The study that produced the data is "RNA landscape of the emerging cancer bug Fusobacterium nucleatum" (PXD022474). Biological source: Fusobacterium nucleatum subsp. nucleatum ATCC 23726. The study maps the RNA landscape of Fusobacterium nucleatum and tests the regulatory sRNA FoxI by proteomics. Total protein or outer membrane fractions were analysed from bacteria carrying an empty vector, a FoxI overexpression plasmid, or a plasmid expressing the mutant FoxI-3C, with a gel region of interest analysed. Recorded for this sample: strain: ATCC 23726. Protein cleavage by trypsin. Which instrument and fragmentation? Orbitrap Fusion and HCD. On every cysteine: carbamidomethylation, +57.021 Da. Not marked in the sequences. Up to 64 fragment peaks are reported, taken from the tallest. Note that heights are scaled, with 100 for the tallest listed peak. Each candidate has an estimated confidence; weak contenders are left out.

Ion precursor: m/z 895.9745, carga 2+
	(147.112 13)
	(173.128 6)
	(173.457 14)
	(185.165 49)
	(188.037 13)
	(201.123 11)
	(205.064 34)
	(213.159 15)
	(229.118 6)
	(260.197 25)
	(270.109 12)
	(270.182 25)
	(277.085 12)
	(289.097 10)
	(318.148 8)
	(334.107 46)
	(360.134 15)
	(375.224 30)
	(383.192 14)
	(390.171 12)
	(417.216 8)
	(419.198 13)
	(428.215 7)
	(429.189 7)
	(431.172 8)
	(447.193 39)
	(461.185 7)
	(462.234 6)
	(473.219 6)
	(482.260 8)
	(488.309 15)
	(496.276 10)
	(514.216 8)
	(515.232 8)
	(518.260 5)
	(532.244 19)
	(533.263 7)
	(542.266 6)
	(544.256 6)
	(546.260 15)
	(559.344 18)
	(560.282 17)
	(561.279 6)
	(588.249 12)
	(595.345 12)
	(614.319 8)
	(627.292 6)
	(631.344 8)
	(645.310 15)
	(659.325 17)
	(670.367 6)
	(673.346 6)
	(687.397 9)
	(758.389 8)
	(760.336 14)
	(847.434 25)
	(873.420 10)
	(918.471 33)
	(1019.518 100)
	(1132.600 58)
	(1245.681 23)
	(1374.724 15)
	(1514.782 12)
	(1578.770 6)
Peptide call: VIGM(ox)ELITACQAIDLK
Confidence in the match: confident
Modifications: oxidation on M4
Chemical formula: C77H135N19O25S2
Calculated mass: 1789.9318 Da
Precursor error: +1.5 ppm
Cleavages seen: 14 of 15
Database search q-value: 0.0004
Taxon: Fusobacterium nucleatum
Peak labels:
1019.52,y9
1132.60,y10
185.17,a2
334.11,int(GM(ox)E)
447.19,int(IGM(ox)E)
205.06,int(GM(ox))
918.47,y8
375.22,y3
270.18,b3
847.43,y7
260.20,y2
1245.68,y11
559.34,y5
488.31,y4
1374.72,y12
546.26,b5
360.13,int(ACQ)
213.16,b2
147.11,y1
390.17,int(M(ox)EL)
277.09,int(M(ox)E)
595.35,b6-CH4SO
1514.78,y14-CH4SO
201.12,int(ID-CO)
289.10,int(CQ)
687.40,y6
417.22,b4
431.17,int(ACQA)
318.15,int(IGM(ox))
482.26,b5-CH4SO
428.22,int(QAID)
670.37,y6-NH3
1578.77,y14
473.22,int(CQAI)
229.12,int(ID)
518.26,a5